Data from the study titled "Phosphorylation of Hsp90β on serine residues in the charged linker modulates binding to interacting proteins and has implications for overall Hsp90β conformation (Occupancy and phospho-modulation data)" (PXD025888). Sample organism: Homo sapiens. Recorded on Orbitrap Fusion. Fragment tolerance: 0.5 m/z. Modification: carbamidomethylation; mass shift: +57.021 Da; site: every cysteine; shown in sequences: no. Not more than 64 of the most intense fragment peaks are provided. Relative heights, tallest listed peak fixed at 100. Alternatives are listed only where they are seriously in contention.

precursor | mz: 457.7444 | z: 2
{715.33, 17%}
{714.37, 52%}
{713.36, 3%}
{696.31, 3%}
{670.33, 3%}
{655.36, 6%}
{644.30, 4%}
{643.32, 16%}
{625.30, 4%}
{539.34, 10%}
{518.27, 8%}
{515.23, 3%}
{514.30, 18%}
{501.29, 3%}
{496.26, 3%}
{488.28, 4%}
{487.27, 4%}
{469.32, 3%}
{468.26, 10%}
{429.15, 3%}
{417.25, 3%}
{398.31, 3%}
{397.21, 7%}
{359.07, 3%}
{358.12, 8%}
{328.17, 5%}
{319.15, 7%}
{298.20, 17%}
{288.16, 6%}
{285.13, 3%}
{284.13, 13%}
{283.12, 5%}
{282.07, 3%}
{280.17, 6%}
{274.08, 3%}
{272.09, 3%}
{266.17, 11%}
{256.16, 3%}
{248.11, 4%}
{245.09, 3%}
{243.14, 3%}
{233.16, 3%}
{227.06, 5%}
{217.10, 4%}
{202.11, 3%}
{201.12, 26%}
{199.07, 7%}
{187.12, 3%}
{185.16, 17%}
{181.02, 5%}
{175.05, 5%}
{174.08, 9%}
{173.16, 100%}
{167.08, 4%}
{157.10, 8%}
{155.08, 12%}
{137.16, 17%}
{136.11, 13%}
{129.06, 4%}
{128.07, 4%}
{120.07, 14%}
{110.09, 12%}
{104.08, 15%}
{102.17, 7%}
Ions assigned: 185.16 y1 +R[Label:13C(6)15N(4)] | 298.20 y2 +L | 514.30 y4 +SE | 643.32 y5 +E | 714.37 y6 +A | 201.12 b2 +SL | 272.09 b3 +A | 488.28 b5 +ES | 167.08 y1-H2O | 280.17 y2-H2O | 496.26 y4-H2O | 625.30 y5-H2O | 696.31 y6-H2O | 173.16 a2 | 515.23 y4 iso1 | 644.30 y5 iso1 | 715.33 y6 iso1
Ranked matches: {"SLAESELR[Label:13C(6)15N(4)]": "secure, 99%"}
Cleavages seen: 6 of 7; Observed mass: 913.474 Da; Order taken from the database: S1-L2